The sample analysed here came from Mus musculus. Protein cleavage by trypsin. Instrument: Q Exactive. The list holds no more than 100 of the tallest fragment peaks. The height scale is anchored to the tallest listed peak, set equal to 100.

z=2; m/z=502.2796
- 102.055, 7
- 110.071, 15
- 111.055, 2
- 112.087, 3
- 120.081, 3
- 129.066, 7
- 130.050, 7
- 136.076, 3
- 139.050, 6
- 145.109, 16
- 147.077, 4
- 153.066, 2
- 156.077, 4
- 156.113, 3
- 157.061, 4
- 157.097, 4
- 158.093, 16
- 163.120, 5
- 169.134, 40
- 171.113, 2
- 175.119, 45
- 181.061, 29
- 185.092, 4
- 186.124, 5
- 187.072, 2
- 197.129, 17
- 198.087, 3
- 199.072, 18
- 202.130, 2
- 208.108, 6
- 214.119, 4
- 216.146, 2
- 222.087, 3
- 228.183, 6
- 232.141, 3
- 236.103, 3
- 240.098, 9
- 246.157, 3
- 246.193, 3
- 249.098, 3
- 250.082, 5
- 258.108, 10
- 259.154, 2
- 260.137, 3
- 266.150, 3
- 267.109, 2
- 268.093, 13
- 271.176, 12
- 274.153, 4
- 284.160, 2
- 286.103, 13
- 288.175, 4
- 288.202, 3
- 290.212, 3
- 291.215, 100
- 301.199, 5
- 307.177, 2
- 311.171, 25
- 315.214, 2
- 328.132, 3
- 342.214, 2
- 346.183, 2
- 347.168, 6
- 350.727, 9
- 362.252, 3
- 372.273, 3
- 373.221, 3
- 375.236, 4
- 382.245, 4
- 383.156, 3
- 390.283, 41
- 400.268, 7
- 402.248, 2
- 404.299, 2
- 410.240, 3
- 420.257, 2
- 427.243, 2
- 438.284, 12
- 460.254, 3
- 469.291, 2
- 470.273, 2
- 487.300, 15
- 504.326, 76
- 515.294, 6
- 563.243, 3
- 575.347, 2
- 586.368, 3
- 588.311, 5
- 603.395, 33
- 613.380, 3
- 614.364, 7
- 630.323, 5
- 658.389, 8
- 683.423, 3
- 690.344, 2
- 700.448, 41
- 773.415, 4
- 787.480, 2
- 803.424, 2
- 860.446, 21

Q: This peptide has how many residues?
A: It has 8 residues.

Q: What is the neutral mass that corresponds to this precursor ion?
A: It comes to 1002.545 Da, via (m/z − 1.00728) × 2.

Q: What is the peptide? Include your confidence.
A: (+42.01)-SSSPVNVK(+144.10)
P(correct): 99%

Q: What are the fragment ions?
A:
* 291.22 = y(1)
* 390.28 = y(2)
* 504.33 = y(3)
* 603.40 = y(4)
* 700.45 = y(5)
* 350.73 = y(5) 2+
* 787.48 = y(6)
* 130.05 = b(1)
* 372.27 = y(2)-H2O
* 487.30 = y(3)-NH3
* 586.37 = y(4)-NH3
* 683.42 = y(5)-NH3
* 342.21 = y(5)-NH3 2+
* 199.07 = b(2)-H2O
* 286.10 = b(3)-H2O
* 383.16 = b(4)-H2O
* 102.06 = a(1)
* 157.10 = internal SP-CO
* 169.13 = internal PV-CO
* 185.09 = internal SP
* 186.12 = internal VN-CO
* 197.13 = internal PV
* 214.12 = internal VN
* 266.15 = internal SPV-H2O
* 284.16 = internal SPV
* 311.17 = internal PVN
* 410.24 = internal PVNV
* 145.11 = intact tag

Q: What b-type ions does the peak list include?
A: b1.

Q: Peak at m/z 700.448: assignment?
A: Identity of m/z 700.448: y(5) - the last 5 residues (PVNVK), charge 1+.

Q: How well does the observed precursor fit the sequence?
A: The mass error is -2.1 ppm, as the calculated m/z is 502.2807.

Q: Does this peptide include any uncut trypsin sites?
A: No missed cleavages.